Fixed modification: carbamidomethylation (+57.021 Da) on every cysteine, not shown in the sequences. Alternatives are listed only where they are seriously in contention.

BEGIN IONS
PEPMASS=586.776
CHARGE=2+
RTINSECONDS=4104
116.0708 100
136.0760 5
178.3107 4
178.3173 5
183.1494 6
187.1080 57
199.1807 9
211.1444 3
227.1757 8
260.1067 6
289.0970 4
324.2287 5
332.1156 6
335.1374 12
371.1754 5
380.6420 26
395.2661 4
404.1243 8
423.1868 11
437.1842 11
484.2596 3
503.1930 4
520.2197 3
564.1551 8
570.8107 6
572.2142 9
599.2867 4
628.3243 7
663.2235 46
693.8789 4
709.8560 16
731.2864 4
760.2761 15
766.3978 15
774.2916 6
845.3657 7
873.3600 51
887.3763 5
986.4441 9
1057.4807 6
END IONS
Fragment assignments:
116.07,y1
183.15,int(PL-CO)
187.11,y2
199.18,int(LL-CO)
211.14,int(PL)
227.18,int(LL)
260.11,b2
289.10,int(CQ)
324.23,int(PLL)
371.18,int(CPL)
395.27,y4-H2O
404.12,int(CQD)
484.26,int(CPLL)
503.19,b4
564.16,int(CQDC)
663.22,b5
760.28,b6
845.37,a7
873.36,b7
986.44,b8
1057.48,b9
Rank 1: VCQDCPLLAP, almost certain
Modified residues: only the fixed ones
Formula: C49H81N13O16S2
Theoretical neutral mass: 1171.5366 Da
Backbone bonds with an ion: 7 of 9
Protein match: Alpha-2-HS-glycoprotein (AHSG, P02765)
Residues: 145-154
Species: Homo sapiens
Termini: one end was not made by the enzyme
Residues the ladder does not order: V1-C2, Q3-D4

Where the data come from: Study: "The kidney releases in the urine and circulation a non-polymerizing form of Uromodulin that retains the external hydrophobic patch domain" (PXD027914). Sampled organism(s): Homo sapiens. Experimental condition: method: Orbitrap Fusion Lumos, trypsin digest, EThcD. The digestion used trypsin. Dissociation method: HCD.